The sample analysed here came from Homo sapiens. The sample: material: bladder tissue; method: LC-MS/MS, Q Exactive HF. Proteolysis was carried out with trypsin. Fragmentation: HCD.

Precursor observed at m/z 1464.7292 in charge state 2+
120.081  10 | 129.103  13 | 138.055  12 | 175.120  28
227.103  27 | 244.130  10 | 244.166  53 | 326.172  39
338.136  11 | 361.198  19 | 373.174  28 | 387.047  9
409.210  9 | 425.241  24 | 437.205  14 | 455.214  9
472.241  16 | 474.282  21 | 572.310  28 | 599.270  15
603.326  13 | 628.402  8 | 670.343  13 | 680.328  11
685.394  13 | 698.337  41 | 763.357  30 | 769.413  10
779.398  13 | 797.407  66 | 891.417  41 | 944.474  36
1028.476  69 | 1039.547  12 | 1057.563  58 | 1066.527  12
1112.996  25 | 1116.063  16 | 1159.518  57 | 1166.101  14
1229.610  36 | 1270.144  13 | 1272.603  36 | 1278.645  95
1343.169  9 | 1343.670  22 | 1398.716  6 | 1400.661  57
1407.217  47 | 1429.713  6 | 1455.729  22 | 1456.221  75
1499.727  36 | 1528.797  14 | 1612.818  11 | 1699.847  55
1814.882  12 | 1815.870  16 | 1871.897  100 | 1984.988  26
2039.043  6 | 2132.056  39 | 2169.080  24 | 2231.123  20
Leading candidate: DKEPEVVFIGDSLVQLMHQC[Carbamidomethyl]EIWR, confident
Calculated mass: 2927.4310 Da; Error: +4.4 ppm; Share of listed intensity explained: 87%; Protein: Platelet-activating factor acetylhydrolase IB subunit alpha1 (PAFAH1B3, Q15102); Position in protein: 36-59; Measured neutral mass: 2927.444 Da
Identified fragments: {"1871.897": "y15", "1278.645": "y21^2+", "1456.221": "prec-17^2+", "1028.476": "y7", "797.407": "b7", "1057.563": "b9", "1400.661": "y10", "1159.518": "y8", "1699.847": "y13", "1407.217": "y23^2+", "698.337": "b6", "891.417": "y6", "326.172": "internal PEV", "2132.056": "y17", "944.474": "b8", "1229.610": "b11", "1272.603": "y9", "1499.727": "y11", "763.357": "y5", "373.174": "b3", "572.310": "internal PEVVF", "175.120": "y1", "227.103": "b2-17", "1984.988": "y16", "425.241": "internal PEVV", "1343.670": "y22^2+ iso1", "1455.729": "prec-18^2+", "474.282": "y3", "2231.123": "y18", "361.198": "y2", "1815.870": "y14 iso1", "1116.063": "y18^2+", "599.270": "b5", "1528.797": "b14", "779.398": "b7-18", "670.343": "a6", "685.394": "internal PEVVFI", "603.326": "y4", "1270.144": "y21-17^2+", "1039.547": "b9-18", "1814.882": "y14", "1066.527": "y17^2+", "1612.818": "y12", "680.328": "b6-18", "769.413": "a7", "244.130": "b2", "120.081": "imm F", "455.214": "internal EPEV", "1343.169": "y22^2+", "1429.713": "b13"}